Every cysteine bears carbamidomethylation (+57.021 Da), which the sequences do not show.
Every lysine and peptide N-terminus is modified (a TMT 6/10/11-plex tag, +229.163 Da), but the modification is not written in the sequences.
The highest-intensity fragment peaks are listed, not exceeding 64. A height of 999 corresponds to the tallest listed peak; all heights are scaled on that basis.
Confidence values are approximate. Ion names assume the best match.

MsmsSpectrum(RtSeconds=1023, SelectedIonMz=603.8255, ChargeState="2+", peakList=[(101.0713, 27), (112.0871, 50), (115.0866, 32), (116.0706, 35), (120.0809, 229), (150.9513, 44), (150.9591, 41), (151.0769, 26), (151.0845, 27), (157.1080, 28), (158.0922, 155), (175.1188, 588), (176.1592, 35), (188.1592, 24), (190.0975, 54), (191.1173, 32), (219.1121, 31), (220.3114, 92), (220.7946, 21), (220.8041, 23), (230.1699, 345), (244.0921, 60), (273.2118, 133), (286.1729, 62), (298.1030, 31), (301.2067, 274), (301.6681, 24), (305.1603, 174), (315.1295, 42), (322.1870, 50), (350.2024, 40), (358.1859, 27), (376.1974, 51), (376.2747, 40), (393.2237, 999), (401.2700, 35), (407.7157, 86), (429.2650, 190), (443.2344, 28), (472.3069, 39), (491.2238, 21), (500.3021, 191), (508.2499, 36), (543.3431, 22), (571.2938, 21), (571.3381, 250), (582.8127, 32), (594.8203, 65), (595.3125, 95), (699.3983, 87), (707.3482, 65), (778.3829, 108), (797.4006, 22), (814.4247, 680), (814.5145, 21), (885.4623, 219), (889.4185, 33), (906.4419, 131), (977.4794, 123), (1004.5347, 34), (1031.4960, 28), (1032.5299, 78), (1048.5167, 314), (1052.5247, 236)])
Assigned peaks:
y1 175.1188
y2 322.1870
y3 393.2237
y4 508.2499
y6 707.3482
y7 778.3829
y8 906.4419
b1 301.2067
b2 429.2650
b3 500.3021
b4 571.3381
b5 699.3983
b6 814.4247
b7 885.4623
b8 1032.5299
y1-H2O 157.1080
y1-NH3 158.0922
y2-NH3 305.1603
y3-NH3 376.1974
y4-NH3 491.2238
y8-NH3 889.4185
b6-NH3 797.4006
a1 273.2118
a2 401.2700
a3 472.3069
a4 543.3431
a8 1004.5347
prec-H2O 2+ 594.8203
prec-NH3 2+ 595.3125
AF-CO internal 191.1173
AF internal 219.1121
QD internal 244.0921
AQD internal 315.1295
imm. Q 101.0713
imm. R-NH3 112.0871
imm. F 120.0809
intact tag 230.1699
Interpretation: AQAAQDAFR (prob. 99%)
Precursor error: +0.7 ppm | Cleavages seen: 8 of 8 | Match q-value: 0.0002 | From protein: CoA protein activase (DQK91_20115, A0A6P1ZAP5) | Location: 844-852 | Organism: Oceanidesulfovibrio marinus | Neutral mass: 1205.636 Da | Order not fixed by the main ion series: none

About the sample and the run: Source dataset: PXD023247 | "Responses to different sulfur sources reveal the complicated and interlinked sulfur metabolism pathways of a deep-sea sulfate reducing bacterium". Organism: Oceanidesulfovibrio marinus. The sample: run type: fraction series; strain: CS1; material: cells. Peptides were generated by digestion with trypsin. Instrument: Q Exactive Plus; fragmentation: HCD.